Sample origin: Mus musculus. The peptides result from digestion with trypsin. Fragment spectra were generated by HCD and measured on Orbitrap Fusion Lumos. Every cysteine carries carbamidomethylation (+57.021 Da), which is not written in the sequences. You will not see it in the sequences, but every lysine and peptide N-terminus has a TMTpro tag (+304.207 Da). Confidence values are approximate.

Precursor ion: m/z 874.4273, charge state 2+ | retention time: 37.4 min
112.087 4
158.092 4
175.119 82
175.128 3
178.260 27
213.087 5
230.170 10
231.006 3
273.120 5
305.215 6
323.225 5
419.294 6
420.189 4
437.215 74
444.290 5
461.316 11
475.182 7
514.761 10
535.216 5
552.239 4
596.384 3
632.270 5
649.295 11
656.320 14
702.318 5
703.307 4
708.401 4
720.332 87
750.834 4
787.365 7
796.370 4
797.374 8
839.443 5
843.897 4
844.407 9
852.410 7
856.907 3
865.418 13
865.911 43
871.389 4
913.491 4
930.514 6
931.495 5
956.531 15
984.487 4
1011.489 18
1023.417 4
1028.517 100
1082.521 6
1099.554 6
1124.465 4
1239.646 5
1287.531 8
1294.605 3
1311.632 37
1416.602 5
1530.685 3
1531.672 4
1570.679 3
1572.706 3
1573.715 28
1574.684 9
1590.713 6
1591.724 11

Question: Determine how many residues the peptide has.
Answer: A total of 12 residues.

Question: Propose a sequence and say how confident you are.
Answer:
  RYTMGDAPDFDR 0.99

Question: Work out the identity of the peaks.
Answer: b6 1028.517 | y6 720.332 | y1 175.119 | y3 437.215 | precursor-NH3^2 865.911 | b9 1311.632 | b11 1573.715 | b6-NH3 1011.489 | b9^2 656.320 | precursor-H2O^2 865.418 | b1 461.316 | y5 649.295 | b6^2 514.761 | y11 1287.531 | b11^2 787.365 | int PDFD 475.182 | intact tag 305.215 | b7 1099.554 | b7-NH3 1082.521 | y2-NH3 273.120 | y5-NH3 632.270 | y4-NH3 535.216 | y6-H2O 702.318 | int PD 213.087 | b4-NH3 839.443 | y6-NH3 703.307 | y10 1124.465 | y1-NH3 158.092 | b5 913.491 | y3-NH3 420.189 | imm R-NH3 112.087 | y9 1023.417 | b3-NH3 708.401 | y4 552.239 | b9-NH3 1294.605 | a2 596.384

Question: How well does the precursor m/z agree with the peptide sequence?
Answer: Error in ppm: +4.6 (calculated m/z 874.4233).

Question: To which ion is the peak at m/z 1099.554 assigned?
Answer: Ion b7 is the peak at m/z 1099.554: the first 7 residues (RYTMGDA), charge 1+.

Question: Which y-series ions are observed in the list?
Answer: y1, y3, y4, y5, y6, y9, y10 and y11.